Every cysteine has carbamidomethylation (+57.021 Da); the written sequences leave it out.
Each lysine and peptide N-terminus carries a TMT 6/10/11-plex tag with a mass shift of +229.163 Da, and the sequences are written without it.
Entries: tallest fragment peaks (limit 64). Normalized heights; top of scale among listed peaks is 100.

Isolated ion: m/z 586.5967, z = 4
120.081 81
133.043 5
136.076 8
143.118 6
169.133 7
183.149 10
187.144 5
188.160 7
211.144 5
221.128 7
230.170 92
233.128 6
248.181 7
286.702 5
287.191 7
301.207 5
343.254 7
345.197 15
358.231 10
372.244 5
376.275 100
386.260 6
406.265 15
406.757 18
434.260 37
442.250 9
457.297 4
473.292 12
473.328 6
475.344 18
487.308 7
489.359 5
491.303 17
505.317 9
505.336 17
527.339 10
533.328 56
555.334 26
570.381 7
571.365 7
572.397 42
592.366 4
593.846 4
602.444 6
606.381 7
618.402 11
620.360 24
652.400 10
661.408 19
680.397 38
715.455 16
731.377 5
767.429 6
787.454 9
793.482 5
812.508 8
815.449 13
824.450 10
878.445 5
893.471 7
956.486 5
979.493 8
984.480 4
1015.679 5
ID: GFVFITFKEEDPVK
Probability correct: 99%
Other candidates: -
Modifications: only the fixed ones; Theoretical neutral mass: 2342.3495 Da; Precursor mass error: +3.5 ppm; Share of listed intensity explained: 57%; Source protein: Heterogeneous nuclear ribonucleoprotein A/B (Hnrnpab, Q99020); Protein positions: 201-214; Neutral mass: 2342.358 Da; Stretches of unproven order: T6-D11
Explained peaks: y1 = 376.275, intact tag = 230.170, Imm-F = 120.081, b3 = 533.328, y3 = 572.397, b4 = 680.397, b2 = 434.260, y2 = 475.344, a3 = 505.336, a2 = 406.265, a4 = 652.400, TFK internal = 606.381, b1 = 287.191, KE internal = 487.308, y9-NH3 2+ = 767.429, y3 2+ = 286.702, b5 = 793.482, KEED internal = 731.377
Probable second peptide in the scan: AATFFGCIGIDK, 3+, precursor 586.66. Ions: b2 = 372.244, b3 = 473.292, y2 = 491.303, b4 = 620.360, y4 = 661.408, b6 = 824.450, b7 = 984.480

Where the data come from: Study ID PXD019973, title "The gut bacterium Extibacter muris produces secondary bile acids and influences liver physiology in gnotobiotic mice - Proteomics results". This one is from Mus musculus. Sample conditions: material: liver. Cleaved with trypsin. What were the spectra measured on? Q Exactive HF.